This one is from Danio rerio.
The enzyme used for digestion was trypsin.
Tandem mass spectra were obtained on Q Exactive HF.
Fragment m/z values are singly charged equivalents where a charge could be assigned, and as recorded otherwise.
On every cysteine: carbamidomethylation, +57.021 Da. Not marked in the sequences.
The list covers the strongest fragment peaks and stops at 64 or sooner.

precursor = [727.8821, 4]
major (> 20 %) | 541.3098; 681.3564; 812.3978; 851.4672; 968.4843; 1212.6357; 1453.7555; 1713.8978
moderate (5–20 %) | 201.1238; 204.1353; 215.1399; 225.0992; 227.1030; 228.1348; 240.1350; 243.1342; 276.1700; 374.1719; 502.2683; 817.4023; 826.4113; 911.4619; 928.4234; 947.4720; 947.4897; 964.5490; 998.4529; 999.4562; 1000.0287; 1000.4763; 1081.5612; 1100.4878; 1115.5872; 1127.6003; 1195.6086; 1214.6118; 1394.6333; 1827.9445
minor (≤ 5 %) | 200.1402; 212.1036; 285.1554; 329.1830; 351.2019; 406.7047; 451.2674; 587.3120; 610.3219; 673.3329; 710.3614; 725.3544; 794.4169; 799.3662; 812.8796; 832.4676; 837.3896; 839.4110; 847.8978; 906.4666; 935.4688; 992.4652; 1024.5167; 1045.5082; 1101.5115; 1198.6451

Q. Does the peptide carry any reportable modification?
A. Modifications to report: none.

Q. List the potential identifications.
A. HSLITEMVGLNPEFKPPADYKPPATR
Chance of being right: 99%

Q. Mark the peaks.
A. 200.1402: int LN-CO, 201.1238: int SL, 212.1036: int NP, 215.1399: int IT, 225.0992: b2, 227.1030: int PE, 228.1348: int LN, 276.1700: y2, 285.1554: int GLN, 374.1719: int PEF, 406.7047: b7++, 451.2674: b4, 502.2683: int PEFK, 541.3098: y5, 681.3564: b6, 812.3978: b7, 832.4676: y7, 911.4619: b8, 947.4897: y8, 968.4843: b9, 1081.5612: b10, 1115.5872: y10, 1195.6086: b11, 1212.6357: y11, 1713.8978: y15, 1827.9445: y16

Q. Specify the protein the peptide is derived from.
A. Branchpoint-bridging protein (sf1, A0A0R4IBT0), residues 182 to 207.